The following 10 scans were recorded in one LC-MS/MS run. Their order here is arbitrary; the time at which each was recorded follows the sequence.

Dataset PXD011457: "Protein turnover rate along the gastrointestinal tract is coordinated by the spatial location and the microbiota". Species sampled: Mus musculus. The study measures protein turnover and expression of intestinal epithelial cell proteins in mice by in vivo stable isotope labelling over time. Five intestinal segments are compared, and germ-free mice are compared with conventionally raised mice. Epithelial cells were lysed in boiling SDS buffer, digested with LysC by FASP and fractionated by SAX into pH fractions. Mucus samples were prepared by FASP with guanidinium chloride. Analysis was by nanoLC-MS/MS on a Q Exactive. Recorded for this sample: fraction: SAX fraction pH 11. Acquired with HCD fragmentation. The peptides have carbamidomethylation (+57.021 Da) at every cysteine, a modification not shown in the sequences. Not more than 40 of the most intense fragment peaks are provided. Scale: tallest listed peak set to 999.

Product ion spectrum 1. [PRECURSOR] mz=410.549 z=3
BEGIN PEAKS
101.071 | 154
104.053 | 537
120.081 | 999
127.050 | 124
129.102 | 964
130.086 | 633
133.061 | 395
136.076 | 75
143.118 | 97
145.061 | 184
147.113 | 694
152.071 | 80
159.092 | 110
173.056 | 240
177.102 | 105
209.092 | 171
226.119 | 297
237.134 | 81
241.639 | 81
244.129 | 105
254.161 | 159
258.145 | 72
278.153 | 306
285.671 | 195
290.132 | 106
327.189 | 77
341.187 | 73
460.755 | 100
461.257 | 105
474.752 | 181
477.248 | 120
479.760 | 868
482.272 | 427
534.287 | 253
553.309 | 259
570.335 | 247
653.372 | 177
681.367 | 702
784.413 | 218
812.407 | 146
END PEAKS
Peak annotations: 147.11: y1 +K; 278.15: y2 +M; 477.25: y4 +AQ; 479.76: y8++; 173.06: b2 +DG; 129.10: y1-H2O; 130.09: y1-NH3; 145.06: a2; 244.13: a3; 482.27: PRID internal; 553.31: PRIDA internal; 681.37: PRIDAQ internal; 101.07: immonium Q; 104.05: immonium M
Putative IDs:
  DGVPRIDAQMK (prob. 0.99)
Elution time: 48.7 minutes

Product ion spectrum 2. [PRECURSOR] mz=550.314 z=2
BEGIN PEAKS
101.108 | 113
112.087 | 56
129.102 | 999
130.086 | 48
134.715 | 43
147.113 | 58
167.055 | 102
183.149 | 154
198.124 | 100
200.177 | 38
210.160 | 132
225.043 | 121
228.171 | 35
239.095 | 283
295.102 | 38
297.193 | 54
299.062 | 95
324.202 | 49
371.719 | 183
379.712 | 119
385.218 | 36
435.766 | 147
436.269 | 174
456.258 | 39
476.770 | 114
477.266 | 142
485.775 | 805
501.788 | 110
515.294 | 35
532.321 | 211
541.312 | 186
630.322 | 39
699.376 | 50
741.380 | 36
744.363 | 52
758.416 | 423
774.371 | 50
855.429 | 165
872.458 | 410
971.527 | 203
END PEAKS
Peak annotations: 147.11: y1 +K; 532.32: y4 +TRQ; 758.42: y6 +PE; 379.71: y6++; 872.46: y7 +N; 971.53: y8 +V; 228.17: b2 +KV; 477.27: b8++; 129.10: y1-H2O; 130.09: y1-NH3; 515.29: y4-NH3; 855.43: y7-NH3; 210.16: b2-H2O; 324.20: b3-H2O; 101.11: a1; 200.18: a2; 541.31: precursor-H2O++; 112.09: immonium R-NH3
Putative IDs:
  KVNPETRQK (prob. 0.99)
Elution time: 4.0 minutes

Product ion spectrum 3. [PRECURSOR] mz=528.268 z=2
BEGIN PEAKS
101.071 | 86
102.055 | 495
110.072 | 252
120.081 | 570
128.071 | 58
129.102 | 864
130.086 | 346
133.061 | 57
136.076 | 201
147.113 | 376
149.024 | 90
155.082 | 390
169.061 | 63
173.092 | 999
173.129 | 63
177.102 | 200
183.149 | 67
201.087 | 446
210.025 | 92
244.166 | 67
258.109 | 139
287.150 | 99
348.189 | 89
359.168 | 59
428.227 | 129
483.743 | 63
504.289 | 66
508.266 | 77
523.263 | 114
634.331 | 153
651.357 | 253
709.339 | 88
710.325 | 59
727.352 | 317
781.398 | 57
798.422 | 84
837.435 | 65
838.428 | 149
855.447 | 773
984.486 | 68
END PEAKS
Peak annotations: 147.11: y1 +K; 348.19: y3 +SN; 504.29: y4 +R; 651.36: y5 +F; 798.42: y6 +F; 855.45: y7 +G; 428.23: y7++; 984.49: y8 +E; 201.09: b2 +AE; 258.11: b3 +G; 129.10: y1-H2O; 130.09: y1-NH3; 634.33: y5-NH3; 781.40: y6-NH3; 837.44: y7-H2O; 838.43: y7-NH3; 483.74: y8-H2O++; 173.09: a2; 508.27: GFFR internal; 102.06: immonium E; 120.08: immonium F
Putative IDs:
  AEGFFRSNK (prob. 0.99)
Elution time: 21.6 minutes

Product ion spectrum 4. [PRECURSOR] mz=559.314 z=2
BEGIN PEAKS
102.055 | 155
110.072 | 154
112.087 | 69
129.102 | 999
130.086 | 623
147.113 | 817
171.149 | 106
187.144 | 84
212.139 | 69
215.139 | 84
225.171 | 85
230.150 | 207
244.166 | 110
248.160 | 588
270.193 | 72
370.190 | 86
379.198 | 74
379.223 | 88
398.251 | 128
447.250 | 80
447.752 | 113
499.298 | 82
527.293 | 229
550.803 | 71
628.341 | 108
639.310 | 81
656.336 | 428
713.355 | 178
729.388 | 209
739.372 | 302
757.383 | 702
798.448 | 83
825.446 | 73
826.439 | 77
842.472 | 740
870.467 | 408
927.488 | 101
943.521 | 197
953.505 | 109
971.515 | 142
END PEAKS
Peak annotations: 147.11: y1 +K; 248.16: y2 +T; 270.19: b2 +RL; 398.25: b3 +Q; 527.29: b4 +E; 656.34: b5 +E; 757.38: b6 +T; 379.20: b6++; 870.47: b7 +L; 971.52: b8 +T; 129.10: y1-H2O; 130.09: y1-NH3; 230.15: y2-H2O; 639.31: b5-NH3; 739.37: b6-H2O; 370.19: b6-H2O++; 953.51: b8-H2O; 499.30: a4; 628.34: a5; 729.39: a6; 842.47: a7; 943.52: a8; 550.80: precursor-NH3++; 187.14: TL-CO internal; 215.14: TL internal; 102.06: immonium E; 112.09: immonium R-NH3
Putative IDs:
  RLQEETLTK (prob. 0.99)
Elution time: 18.1 minutes

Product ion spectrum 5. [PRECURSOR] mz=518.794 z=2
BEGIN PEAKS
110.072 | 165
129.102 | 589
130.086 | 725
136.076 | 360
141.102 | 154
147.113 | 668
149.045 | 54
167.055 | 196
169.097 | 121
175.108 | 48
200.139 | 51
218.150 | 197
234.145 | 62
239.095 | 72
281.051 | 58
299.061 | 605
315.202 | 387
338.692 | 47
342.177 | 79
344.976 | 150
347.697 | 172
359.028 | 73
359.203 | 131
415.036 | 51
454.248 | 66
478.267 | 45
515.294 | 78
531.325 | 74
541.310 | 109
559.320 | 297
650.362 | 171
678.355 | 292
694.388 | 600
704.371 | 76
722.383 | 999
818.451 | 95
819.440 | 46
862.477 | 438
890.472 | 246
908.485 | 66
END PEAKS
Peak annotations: 147.11: y1 +K; 218.15: y2 +A; 315.20: y3 +P; 478.27: y4 +Y; 359.20: b3 +TTR; 559.32: b5 +VT; 722.38: b6 +Y; 819.44: b7 +P; 890.47: b8 +A; 129.10: y1-H2O; 130.09: y1-NH3; 200.14: y2-H2O; 342.18: b3-NH3; 541.31: b5-H2O; 704.37: b6-H2O; 175.11: a2; 531.33: a5; 694.39: a6; 862.48: a8; 141.10: PA-CO internal; 169.10: PA internal; 136.08: immonium Y
Putative IDs:
  TTRVTYPAK (prob. 0.99)
Elution time: 12.8 minutes

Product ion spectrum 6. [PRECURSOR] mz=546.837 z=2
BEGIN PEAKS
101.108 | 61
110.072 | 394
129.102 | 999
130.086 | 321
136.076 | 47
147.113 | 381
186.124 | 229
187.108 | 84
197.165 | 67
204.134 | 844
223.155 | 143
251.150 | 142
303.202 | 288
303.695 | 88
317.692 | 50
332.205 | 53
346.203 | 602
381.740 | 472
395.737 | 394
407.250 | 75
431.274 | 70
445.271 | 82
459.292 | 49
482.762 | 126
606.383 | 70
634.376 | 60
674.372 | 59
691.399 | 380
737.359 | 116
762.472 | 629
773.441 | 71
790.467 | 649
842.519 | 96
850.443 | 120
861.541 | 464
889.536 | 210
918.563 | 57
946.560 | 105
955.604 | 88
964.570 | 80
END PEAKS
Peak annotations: 147.11: y1 +K; 204.13: y2 +G; 303.20: y3 +V; 459.29: y5 +GV; 842.52: y8 +RQV; 955.60: y9 +L; 251.15: b2 +HL; 407.25: b3 +R; 634.38: b5 +QV; 317.69: b5++; 691.40: b6 +G; 346.20: b6++; 790.47: b7 +V; 395.74: b7++; 889.54: b8 +V; 445.27: b8++; 946.56: b9 +G; 129.10: y1-H2O; 130.09: y1-NH3; 186.12: y2-H2O; 187.11: y2-NH3; 674.37: b6-NH3; 773.44: b7-NH3; 223.16: a2; 606.38: a5; 762.47: a7; 861.54: a8; 918.56: a9; 101.11: immonium K; 110.07: immonium H
Putative IDs:
  HLRQVGVVGK (prob. 0.99)
Elution time: 13.5 minutes

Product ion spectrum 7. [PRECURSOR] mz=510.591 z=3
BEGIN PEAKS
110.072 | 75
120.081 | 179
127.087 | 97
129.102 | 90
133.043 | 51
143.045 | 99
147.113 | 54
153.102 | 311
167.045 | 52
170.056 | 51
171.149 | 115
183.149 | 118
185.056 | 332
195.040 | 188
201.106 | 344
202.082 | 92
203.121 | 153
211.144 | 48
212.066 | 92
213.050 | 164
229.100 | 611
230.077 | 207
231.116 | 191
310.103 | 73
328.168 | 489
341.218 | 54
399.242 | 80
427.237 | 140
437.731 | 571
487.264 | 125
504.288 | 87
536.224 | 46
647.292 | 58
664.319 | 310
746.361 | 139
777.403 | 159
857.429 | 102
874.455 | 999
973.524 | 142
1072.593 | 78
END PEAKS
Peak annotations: 147.11: y1 +K; 504.29: y4 +NRS; 664.32: y5 +C; 777.40: y6 +L; 874.46: y7 +P; 437.73: y7++; 973.52: y8 +V; 487.26: y8++; 1072.59: y9 +V; 230.08: b2 +DN; 129.10: y1-H2O; 647.29: y5-NH3; 857.43: y7-NH3; 212.07: b2-H2O; 213.05: b2-NH3; 310.10: b3-NH3; 202.08: a2; 183.15: PL-CO internal; 201.11: PM-CO internal; 203.12: MV-CO internal; 211.14: PL internal; 229.10: PM internal; 231.12: MV internal; 328.17: PMV internal; 427.24: PMVV internal; 133.04: immonium C(cam)
Putative IDs:
  DNPMVVPLCNRSK (prob. 0.99)
Elution time: 54.1 minutes

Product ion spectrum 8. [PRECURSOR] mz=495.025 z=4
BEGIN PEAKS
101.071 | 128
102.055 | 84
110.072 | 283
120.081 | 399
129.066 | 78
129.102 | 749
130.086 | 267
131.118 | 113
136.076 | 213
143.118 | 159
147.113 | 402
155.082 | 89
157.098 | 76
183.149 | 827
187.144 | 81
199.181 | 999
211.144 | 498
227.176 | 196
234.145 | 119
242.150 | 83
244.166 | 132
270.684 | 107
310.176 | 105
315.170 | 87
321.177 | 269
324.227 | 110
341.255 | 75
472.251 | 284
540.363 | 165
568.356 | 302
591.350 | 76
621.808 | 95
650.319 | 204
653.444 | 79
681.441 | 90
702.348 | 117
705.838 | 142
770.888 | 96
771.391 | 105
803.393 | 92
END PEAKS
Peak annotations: 147.11: y1 +K; 234.15: y2 +S; 321.18: y3 +S; 472.25: y8++; 315.17: y8+++; 621.81: y11++ +PSD; 650.32: y12++ +G; 770.89: y14++ +LQ; 227.18: b2 +LI; 324.23: b3 +P; 129.10: y1-H2O; 130.09: y1-NH3; 705.84: y13-NH3++; 199.18: a2; 155.08: GP internal; 183.15: IP-CO internal; 211.14: IP internal; 242.15: LQ internal; 101.07: immonium Q; 110.07: immonium H; 771.39: y14++ M+1
Putative IDs:
  LIPLLQGPSDTRDLHSSK (prob. 0.99)
Probably mixed in: LARGGILTSTGFYK, 3+, precursor 495.28. Ions: 310.18: y2; 568.36: b6; 681.44: b7; 702.35: y6; 803.39: y7
Elution time: 79.4 minutes

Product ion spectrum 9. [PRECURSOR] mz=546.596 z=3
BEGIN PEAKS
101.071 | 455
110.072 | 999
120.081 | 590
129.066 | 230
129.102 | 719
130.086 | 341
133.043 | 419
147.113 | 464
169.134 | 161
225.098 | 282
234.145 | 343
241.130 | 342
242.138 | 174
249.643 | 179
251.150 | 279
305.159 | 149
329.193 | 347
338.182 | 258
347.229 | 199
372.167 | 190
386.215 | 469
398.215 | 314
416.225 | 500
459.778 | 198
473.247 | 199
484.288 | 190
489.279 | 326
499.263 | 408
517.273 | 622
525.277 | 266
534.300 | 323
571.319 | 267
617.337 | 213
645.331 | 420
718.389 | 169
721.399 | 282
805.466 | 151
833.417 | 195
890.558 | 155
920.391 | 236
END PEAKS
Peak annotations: 147.11: y1 +K; 234.15: y2 +S; 347.23: y3 +L; 484.29: y4 +H; 571.32: y5 +S; 718.39: y6 +F; 833.42: y7 +D; 329.19: b3 +RTA; 416.23: b4 +S; 517.27: b5 +T; 645.33: b6 +Q; 920.39: b8 +CD; 129.10: y1-H2O; 130.09: y1-NH3; 241.13: b2-NH3; 398.22: b4-H2O; 499.26: b5-H2O; 489.28: a5; 617.34: a6; 225.10: SH internal; 251.15: HL internal; 338.18: SHL internal; 372.17: FSH internal; 101.07: immonium Q; 110.07: immonium H; 120.08: immonium F; 133.04: immonium C(cam)
Putative IDs:
  RTASTQCDFSHLSK (prob. 0.99)
Probably mixed in: RTQPPPKLPVGPSHK, 3+, precursor 546.99. Ions: 386.22: b3; 525.28: y5; 721.40: y7; 805.47: b7
Elution time: 26.6 minutes

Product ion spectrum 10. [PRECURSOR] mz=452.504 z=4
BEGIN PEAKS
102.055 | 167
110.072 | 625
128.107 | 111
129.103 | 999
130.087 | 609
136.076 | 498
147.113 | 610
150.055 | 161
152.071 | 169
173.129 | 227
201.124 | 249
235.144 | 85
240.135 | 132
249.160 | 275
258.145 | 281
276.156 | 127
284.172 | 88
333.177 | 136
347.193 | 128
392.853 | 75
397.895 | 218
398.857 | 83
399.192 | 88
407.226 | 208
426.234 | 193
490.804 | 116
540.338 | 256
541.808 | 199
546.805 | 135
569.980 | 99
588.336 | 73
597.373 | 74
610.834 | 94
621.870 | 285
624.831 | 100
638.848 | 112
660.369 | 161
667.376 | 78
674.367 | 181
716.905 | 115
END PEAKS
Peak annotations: 147.11: y1 +K; 276.16: y2 +E; 347.19: y3 +A; 588.34: y6 +GAL; 569.98: y16+++; 201.12: b2 +VT; 258.15: b3 +G; 541.81: b10++; 407.23: b11+++ +H; 638.85: b12++ +G; 426.23: b12+++; 674.37: b13++ +A; 129.10: y1-H2O; 130.09: y1-NH3; 660.37: y12-NH3++; 240.14: b3-H2O; 173.13: a2; 102.06: immonium E; 110.07: immonium H
Putative IDs:
  VTGVNRRELGHGALAEK (prob. 0.99)
Elution time: 32.5 minutes